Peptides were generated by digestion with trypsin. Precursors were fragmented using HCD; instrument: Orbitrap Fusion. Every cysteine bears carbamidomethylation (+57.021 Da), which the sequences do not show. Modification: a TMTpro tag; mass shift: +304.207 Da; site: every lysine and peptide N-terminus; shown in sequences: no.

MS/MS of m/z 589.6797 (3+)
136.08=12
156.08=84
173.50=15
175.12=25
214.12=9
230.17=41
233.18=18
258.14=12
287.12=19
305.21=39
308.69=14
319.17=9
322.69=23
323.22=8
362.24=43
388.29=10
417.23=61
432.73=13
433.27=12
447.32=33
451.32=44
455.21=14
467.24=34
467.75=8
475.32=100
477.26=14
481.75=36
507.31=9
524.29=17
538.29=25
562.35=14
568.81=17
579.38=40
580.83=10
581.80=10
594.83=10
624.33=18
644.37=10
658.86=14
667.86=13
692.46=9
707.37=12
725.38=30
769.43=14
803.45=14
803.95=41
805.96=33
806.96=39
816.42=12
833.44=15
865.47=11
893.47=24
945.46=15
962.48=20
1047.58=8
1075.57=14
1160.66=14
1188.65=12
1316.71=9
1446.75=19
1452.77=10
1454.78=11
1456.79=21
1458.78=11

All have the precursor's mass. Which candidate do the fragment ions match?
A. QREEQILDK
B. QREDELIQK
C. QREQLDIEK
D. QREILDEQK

B, QREDELIQK. b and y ion matches: 4 for A, 14 for B, 4 for C and 7 for D.

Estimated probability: 99%
Annotation: 417.23 = b4^2; 451.32 = y1; 579.38 = y2; 305.21 = cleaved tag; 481.75 = b5^2; 538.29 = b6^2; 962.48 = b5; 833.44 = b4; 945.46 = b5-NH3; 1075.57 = b6; 658.86 = b8^2; 562.35 = y2-NH3; 1160.66 = y7-H2O; 816.42 = b4-NH3; 1188.65 = b7; 433.27 = b1; 594.83 = b7^2; 580.83 = y7-H2O^2; 1316.71 = b8; 692.46 = y3; 1047.58 = a6